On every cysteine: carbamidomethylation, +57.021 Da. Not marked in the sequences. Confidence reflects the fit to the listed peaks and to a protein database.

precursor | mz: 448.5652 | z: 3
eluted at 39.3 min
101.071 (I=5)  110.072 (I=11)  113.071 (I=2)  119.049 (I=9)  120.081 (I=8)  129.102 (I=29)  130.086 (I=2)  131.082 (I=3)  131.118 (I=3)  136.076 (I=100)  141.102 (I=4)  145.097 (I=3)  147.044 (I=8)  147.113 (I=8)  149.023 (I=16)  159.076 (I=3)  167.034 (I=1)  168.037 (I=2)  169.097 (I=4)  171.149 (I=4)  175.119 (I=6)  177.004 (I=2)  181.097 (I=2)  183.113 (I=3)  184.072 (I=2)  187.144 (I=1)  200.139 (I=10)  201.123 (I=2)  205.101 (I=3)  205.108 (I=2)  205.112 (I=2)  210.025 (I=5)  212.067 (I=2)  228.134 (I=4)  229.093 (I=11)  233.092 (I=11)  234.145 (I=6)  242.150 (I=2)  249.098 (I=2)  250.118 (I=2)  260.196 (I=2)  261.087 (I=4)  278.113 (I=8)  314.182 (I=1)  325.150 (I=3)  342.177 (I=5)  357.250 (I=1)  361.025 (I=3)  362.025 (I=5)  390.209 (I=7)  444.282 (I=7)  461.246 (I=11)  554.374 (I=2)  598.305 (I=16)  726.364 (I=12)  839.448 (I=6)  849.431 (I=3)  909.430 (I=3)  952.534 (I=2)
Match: YNNLLQHASQR
Est. probability: 0.99
Mass error: -0.3 ppm
Backbone bonds with an ion: 8 of 10
Observed mass: 1342.674 Da
Residues the ladder does not order: Y1-N2, S9-Q10
Fragment ions:
136.076 → immonium Y
598.305 → y(5)
726.364 → y(6)
461.246 → y(4)
110.072 → immonium H
229.093 → int NN
200.139 → int NL-CO
278.113 → b(2)
390.209 → y(3)
839.448 → y(7)
175.119 → y(1)
342.177 → int NNL
101.071 → immonium Q
228.134 → int NL
261.087 → b(2)-NH3
131.082 → int AS-CO
159.076 → int AS
242.150 → int LQ
952.534 → y(8)
250.118 → a(2)

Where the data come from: Digestion was done with trypsin. Note that the instrument was Q Exactive.